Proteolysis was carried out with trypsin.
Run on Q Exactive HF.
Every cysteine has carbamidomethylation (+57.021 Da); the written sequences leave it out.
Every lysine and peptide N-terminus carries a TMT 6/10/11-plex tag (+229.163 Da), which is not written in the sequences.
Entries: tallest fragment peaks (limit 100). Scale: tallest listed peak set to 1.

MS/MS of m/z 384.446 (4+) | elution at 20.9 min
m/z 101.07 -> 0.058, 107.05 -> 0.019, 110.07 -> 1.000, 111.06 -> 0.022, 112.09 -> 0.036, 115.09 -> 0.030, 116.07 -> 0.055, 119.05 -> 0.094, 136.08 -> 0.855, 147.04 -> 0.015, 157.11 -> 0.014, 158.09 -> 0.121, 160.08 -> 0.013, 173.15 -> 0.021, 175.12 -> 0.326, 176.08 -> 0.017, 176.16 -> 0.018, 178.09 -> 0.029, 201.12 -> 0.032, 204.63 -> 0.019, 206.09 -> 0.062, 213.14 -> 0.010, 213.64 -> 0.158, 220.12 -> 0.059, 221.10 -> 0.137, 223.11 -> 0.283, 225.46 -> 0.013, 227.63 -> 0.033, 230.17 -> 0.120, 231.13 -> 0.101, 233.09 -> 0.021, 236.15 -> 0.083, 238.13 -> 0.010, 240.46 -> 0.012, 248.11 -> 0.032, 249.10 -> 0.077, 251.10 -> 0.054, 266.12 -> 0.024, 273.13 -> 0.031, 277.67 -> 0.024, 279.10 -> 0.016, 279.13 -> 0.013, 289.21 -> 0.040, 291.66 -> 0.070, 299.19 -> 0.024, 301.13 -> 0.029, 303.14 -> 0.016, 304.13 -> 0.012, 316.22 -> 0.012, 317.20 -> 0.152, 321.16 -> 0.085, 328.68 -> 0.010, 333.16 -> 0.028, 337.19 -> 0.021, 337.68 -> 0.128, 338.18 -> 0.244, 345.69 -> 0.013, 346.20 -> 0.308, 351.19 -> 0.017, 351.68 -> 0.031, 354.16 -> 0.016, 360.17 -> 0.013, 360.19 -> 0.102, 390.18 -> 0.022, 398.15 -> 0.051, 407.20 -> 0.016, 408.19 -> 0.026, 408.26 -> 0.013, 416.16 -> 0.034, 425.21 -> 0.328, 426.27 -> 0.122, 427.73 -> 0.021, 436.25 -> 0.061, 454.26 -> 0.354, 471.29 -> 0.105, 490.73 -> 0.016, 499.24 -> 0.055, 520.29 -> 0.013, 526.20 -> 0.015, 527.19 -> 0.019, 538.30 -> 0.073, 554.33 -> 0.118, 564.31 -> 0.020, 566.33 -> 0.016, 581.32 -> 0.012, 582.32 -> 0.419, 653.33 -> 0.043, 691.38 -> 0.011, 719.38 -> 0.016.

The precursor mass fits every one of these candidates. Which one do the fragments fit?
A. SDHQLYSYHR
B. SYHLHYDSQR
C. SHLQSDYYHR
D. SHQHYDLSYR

Answer D: SHQHYDLSYR.

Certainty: 99%
Ions assigned: {"175.12": "y1", "338.18": "y2", "425.21": "y3", "538.30": "y4", "653.33": "y5", "317.20": "b1", "454.26": "b2", "227.63": "b2^2+", "582.32": "b3", "291.66": "b3^2+", "719.38": "b4", "360.19": "b4^2+", "240.46": "b4^3+", "499.24": "b6^2+", "333.16": "b6^3+", "157.11": "y1-H2O", "158.09": "y1-NH3", "321.16": "y2-NH3", "407.20": "y3-H2O", "408.19": "y3-NH3", "520.29": "y4-H2O", "436.25": "b2-H2O", "564.31": "b3-H2O", "351.19": "b4-H2O^2+", "351.68": "b4-NH3^2+", "490.73": "b6-NH3^2+", "289.21": "a1", "426.27": "a2", "554.33": "a3", "691.38": "a4", "201.12": "int LS", "223.11": "int SY-CO", "233.09": "int SY-H2O", "238.13": "int HQ-CO", "251.10": "int SY", "266.12": "int HQ", "273.13": "int HY-CO", "279.10": "int YD", "301.13": "int HY", "416.16": "int HYD", "101.07": "imm. Q", "110.07": "imm. H", "112.09": "imm. R-NH3", "136.08": "imm. Y", "230.17": "whole tag"}